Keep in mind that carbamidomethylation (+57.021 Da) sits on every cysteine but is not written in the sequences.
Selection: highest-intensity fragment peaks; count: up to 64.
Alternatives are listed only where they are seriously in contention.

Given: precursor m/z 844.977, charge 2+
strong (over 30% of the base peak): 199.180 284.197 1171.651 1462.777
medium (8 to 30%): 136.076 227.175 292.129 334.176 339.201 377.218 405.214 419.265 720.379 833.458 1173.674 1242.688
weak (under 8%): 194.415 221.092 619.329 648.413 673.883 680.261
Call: IIGYAPLQLTLTEEK
Estimated confidence: 0.99
Mods: none | Formula: C78H129N17O24 | Calculated mass: 1687.9396 Da | Share of listed intensity explained: 86% | Protein: Gliding motility-associated C-terminal domain-containing protein (SAMN05444388_108158, A0A1M5RHW8) | Specificity: one end was not made by the enzyme
What each peak is: 619.329 is y5; 720.379 is y6; 833.458 is y7; 1171.651 is y10; 1242.688 is y11; 1462.777 is y13; 227.175 is b2; 284.197 is b3; 199.180 is a2; 221.092 is GY internal; 292.129 is GYA internal; 334.176 is IGY internal; 339.201 is PLQ internal; 405.214 is IGYA internal; 136.076 is Y immonium

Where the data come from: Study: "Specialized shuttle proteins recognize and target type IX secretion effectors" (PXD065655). The analysed material came from Flavobacterium johnsoniae. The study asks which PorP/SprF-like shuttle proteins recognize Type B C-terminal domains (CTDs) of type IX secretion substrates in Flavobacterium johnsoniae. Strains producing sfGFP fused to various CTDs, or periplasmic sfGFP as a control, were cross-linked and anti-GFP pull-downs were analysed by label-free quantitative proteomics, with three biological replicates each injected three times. Sample details: strain: CJ1827 (streptomycin-resistant derivative of ATCC 17061); material: cell lysate; medium: Casitone Yeast Extract (CYE); extract: anti-GFP co-immunoprecipitation after DSSO cross-linking. The digest was prepared with trypsin. The measurements were made on Q Exactive Plus. Fragment peaks have been charge-reduced to 1+ wherever their charge could be determined.